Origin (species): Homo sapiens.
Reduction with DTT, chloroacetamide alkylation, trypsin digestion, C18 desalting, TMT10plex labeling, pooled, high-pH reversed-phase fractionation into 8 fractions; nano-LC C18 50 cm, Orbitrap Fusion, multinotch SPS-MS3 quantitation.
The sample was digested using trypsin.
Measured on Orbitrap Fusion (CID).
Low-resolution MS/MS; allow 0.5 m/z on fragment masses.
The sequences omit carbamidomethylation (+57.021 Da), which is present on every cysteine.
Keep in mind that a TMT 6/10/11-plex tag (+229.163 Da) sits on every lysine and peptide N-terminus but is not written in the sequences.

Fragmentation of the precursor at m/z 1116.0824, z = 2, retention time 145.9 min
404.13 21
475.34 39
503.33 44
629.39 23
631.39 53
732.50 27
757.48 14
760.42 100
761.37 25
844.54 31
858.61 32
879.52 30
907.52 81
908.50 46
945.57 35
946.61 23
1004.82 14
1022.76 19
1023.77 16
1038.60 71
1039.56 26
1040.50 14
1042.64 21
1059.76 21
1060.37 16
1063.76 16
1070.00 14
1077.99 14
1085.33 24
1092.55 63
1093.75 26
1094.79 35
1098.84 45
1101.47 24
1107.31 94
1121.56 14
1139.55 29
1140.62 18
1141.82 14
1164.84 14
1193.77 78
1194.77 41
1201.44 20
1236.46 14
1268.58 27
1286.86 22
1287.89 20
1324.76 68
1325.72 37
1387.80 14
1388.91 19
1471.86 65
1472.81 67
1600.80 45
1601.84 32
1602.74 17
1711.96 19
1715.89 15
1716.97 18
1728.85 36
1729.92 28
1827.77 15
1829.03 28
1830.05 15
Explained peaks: [(629.39, "y5"), (757.48, "y6"), (844.54, "y7"), (945.57, "y8"), (1092.55, "y9"), (1193.77, "y10"), (1324.76, "y11"), (1471.86, "y12"), (1600.80, "y13"), (1728.85, "y14"), (404.13, "b2"), (503.33, "b3"), (631.39, "b4"), (760.42, "b5"), (907.52, "b6"), (1038.60, "b7"), (1139.55, "b8"), (1387.80, "b10"), (1715.89, "b13"), (1829.03, "b14"), (1711.96, "y14-NH3"), (1121.56, "b8-H2O"), (1268.58, "b9-H2O"), (475.34, "a3"), (732.50, "a5"), (879.52, "a6"), (1107.31, "prec-H2O++"), (761.37, "b5 M+1"), (908.50, "b6 M+1"), (946.61, "y8 M+1"), (1039.56, "b7 M+1"), (1140.62, "b8 M+1"), (1194.77, "y10 M+1"), (1325.72, "y11 M+1"), (1472.81, "y12 M+1"), (1601.84, "y13 M+1"), (1716.97, "b13 M+1"), (1729.92, "y14 M+1"), (1830.05, "b14 M+1")]
Interpretation: SSVQEFMTFTSQLIVER (secure)
Formula: C96[13C]4H160N23[15N]O31S; Calculated mass: 2230.1507 Da; Cleavages seen: 13 of 16; From protein: Synaptobrevin homolog YKT6 (YKT6, O15498); Protein positions: 34-50; Organism: Homo sapiens; Neutral mass: 2230.150 Da; Residues the ladder does not order: S1-S2, V15-R17